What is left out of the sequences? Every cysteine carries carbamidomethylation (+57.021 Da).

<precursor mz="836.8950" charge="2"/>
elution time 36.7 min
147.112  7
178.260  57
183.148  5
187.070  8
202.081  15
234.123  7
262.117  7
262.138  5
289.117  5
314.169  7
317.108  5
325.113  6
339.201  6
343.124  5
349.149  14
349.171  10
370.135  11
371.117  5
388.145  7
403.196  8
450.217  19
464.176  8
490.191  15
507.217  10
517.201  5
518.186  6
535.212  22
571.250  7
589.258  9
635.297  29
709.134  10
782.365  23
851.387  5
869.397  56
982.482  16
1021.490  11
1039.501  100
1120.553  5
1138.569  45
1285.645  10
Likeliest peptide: ADSNFVGLSFGQTSDK - 99%
Mods: none | Molecular formula: C72H109N19O27 | Error: +0.8 ppm | Neutral mass: 1671.775 Da | Order taken from the database: A1-D2, S3-N4, G11-Q12
Peaks accounted for:
147.112  7 <y1>
178.260  57 <none>
183.148  5 <none>
187.070  8 <b2>
202.081  15 <internal SN>
234.123  7 <internal NF-28>
262.117  7 <internal NF>
262.138  5 <y2>
289.117  5 <none>
314.169  7 <none>
317.108  5 <internal DSN>
325.113  6 <none>
339.201  6 <none>
343.124  5 <none>
349.149  14 <internal SNF>
349.171  10 <y3>
370.135  11 <b4-18>
371.117  5 <b4-17>
388.145  7 <b4>
403.196  8 <none>
450.217  19 <y4>
464.176  8 <internal DSNF>
490.191  15 <none>
507.217  10 <a5>
517.201  5 <b5-18>
518.186  6 <b5-17>
535.212  22 <b5>
571.250  7 <none>
589.258  9 <none>
635.297  29 <y6>
709.134  10 <none>
782.365  23 <y7>
851.387  5 <y8-18>
869.397  56 <y8>
982.482  16 <y9>
1021.490  11 <y10-18>
1039.501  100 <y10>
1120.553  5 <y11-18>
1138.569  45 <y11>
1285.645  10 <y12>

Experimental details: Protein cleavage by trypsin. Setup: Orbitrap Fusion Lumos, HCD.